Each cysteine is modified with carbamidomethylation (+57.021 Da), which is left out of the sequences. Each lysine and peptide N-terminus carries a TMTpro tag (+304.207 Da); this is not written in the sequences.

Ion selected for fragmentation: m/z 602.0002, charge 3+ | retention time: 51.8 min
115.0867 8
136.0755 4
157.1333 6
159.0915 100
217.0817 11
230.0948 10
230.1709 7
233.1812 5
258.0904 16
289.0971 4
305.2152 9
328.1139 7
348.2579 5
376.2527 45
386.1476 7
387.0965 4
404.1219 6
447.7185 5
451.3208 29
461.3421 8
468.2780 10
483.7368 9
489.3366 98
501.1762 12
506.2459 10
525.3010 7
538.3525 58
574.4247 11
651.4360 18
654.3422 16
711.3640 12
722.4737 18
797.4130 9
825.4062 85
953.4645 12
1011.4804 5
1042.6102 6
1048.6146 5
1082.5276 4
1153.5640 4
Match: YGEGNWAAISK
ID confidence: 99%
Mods: only the fixed ones; Chemical formula: C70[13C]14H128N16[15N]4O23; Calculated monoisotopic mass: 1802.9812 Da; Protein: Telomeric repeat-binding factor 2 (TERF2, Q15554); Residues: 507-517; Protein's organism: Homo sapiens; Stretches of unproven order: none
Peak identities:
115.0867 8 unknown
136.0755 4 imm(Y)
157.1333 6 unknown
159.0915 100 imm(W)
217.0817 11 unknown
230.0948 10 unknown
230.1709 7 unknown
233.1812 5 unknown
258.0904 16 unknown
289.0971 4 unknown
305.2152 9 intact tag
328.1139 7 unknown
348.2579 5 unknown
376.2527 45 unknown
386.1476 7 unknown
387.0965 4 unknown
404.1219 6 unknown
447.7185 5 unknown
451.3208 29 y1
461.3421 8 unknown
468.2780 10 b1
483.7368 9 unknown
489.3366 98 unknown
501.1762 12 unknown
506.2459 10 unknown
525.3010 7 b2
538.3525 58 y2
574.4247 11 unknown
651.4360 18 y3
654.3422 16 b3
711.3640 12 b4
722.4737 18 y4
797.4130 9 a5
825.4062 85 b5
953.4645 12 unknown
1011.4804 5 b6
1042.6102 6 unknown
1048.6146 5 unknown
1082.5276 4 b7
1153.5640 4 b8

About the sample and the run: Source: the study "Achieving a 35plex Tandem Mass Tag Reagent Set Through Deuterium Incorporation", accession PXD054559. Species of origin: Homo sapiens. The sample: material: cells. Protease for the digest: trypsin. Ions fragmented via HCD.